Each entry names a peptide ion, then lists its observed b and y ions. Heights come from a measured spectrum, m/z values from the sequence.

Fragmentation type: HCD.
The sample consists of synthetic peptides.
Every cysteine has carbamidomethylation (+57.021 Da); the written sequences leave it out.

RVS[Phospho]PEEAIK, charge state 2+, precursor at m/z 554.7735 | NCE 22
[147.113,649] y1+
[256.177,260] b2+
[260.197,150] y2+
[331.234,280] y3+
[423.175,270] b3+
[425.179,80] b7++
[649.271,170] b5+
[686.372,999] y6+
[778.313,380] b6+
[849.350,609] b7+
[853.370,160] y7+
[962.434,759] b8+

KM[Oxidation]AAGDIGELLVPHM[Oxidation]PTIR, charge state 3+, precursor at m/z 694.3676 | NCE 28
[175.119,40] y1+
[288.203,80] y2+
[385.703,90] y6++
[434.229,629] y7++
[445.208,110] b9++
[483.763,80] y8++
[486.303,60] y4+
[501.750,260] b10++
[540.305,20] y9++
[558.292,130] b11++
[590.260,20] b6+
[596.847,10] y10++
[607.826,30] b12++
[633.339,70] y5+
[703.344,50] b7+
[724.882,20] b14++
[760.366,40] b8+
[770.398,40] y6+
[798.400,20] b15++
[832.445,20] y15++
[846.926,20] b16++
[867.451,999] y7+
[889.408,290] b9+
[903.483,270] y17++
[966.519,120] y8+
[977.000,50] y18++
[1002.492,280] b10+
[1079.603,50] y9+
[1115.577,180] b11+
[1214.645,140] b12+

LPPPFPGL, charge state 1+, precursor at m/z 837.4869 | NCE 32
[211.144,130] b2+
[286.176,200] y3+
[308.197,70] b3+
[405.250,20] b4+
[433.245,30] y4+
[530.297,60] y5+
[552.318,150] b5+
[627.350,999] y6+
[706.392,20] b7+
[724.403,440] y7+

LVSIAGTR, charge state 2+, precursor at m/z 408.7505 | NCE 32
[175.119,230] y1+
[213.160,150] b2+
[276.167,10] y2+
[300.192,40] b3+
[333.188,80] y3+
[404.225,260] y4+
[517.309,90] y5+
[604.341,999] y6+
[703.410,100] y7+

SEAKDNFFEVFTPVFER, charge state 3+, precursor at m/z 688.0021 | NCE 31
[175.119,120] y1+
[217.082,190] b2+
[288.119,40] b3+
[304.162,10] y2+
[324.179,290] y5++
[374.703,70] y6++
[451.230,100] y3+
[470.214,10] b8++
[534.735,80] b9++
[550.298,70] y4+
[584.269,30] b10++
[645.284,40] b6+
[647.351,999] y5+
[708.328,20] b12++
[748.399,440] y6+
[792.352,60] b7+
[895.467,529] y7+
[939.421,60] b8+
[994.536,150] y8+
[1068.463,230] b9+
[1123.578,50] y9+
[1167.532,130] b10+
[1270.647,10] y10+

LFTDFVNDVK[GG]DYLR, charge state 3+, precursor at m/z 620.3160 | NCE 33
[175.119,180] y1+
[261.160,480] b2+
[288.203,110] y2+
[404.719,90] y5++
[451.266,330] y3+
[454.253,130] y6++
[511.767,80] y7++
[566.293,639] y4+
[568.788,170] y8++
[618.323,140] y9++
[691.857,90] y10++
[749.370,120] y11++
[799.894,190] y12++
[808.431,839] y5+
[873.428,100] y13++
[907.500,360] y6+
[1022.527,430] y7+
[1136.569,999] y8+
[1235.638,340] y9+
[1382.706,70] y10+

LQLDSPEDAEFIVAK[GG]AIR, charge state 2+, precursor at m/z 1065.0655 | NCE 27
[175.119,190] y1+
[242.150,999] b2+
[288.203,120] y2+
[355.234,230] b3+
[359.240,300] y3+
[470.261,170] b4+
[557.293,300] b5+
[601.378,200] y4+
[672.415,519] y5+
[771.484,529] y6+
[783.388,50] b7+
[786.923,340] y13++
[830.439,250] y14++
[884.568,330] y7+
[887.952,80] y15++
[898.415,70] b8+
[944.494,290] y16++
[969.452,70] b9+
[1008.523,100] y17++
[1031.636,370] y8+
[1098.495,100] b10+
[1160.679,310] y9+
[1231.716,360] y10+
[1245.563,70] b11+
[1346.743,220] y11+
[1358.647,70] b12+
[1457.716,40] b13+
[1475.785,60] y12+
[1528.753,30] b14+
[1572.838,979] y13+
[1659.870,260] y14+
[1774.897,180] y15+
[1887.981,80] y16+

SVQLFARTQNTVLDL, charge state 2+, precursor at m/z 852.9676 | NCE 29
[132.102,90] y1+
[187.108,310] b2+
[247.129,420] y2+
[315.166,999] b3+
[360.213,260] y3+
[428.250,390] b4+
[459.281,40] y4+
[516.285,50] b9++
[530.293,30] y9++
[560.329,30] y5+
[565.812,10] y10++
[573.307,120] b10++
[575.319,120] b5+
[623.831,679] b11++
[639.346,10] y11++
[646.356,60] b6+
[673.365,90] b12++
[674.372,10] y6+
[802.457,250] b7+
[903.505,110] b8+
[1031.563,390] b9+
[1059.579,140] y9+
[1130.616,260] y10+
[1145.606,250] b10+
[1246.654,350] b11+
[1277.685,280] y11+
[1345.722,769] b12+
[1390.769,150] y12+
[1458.806,120] b13+
[1518.828,40] y13+
[1573.833,50] b14+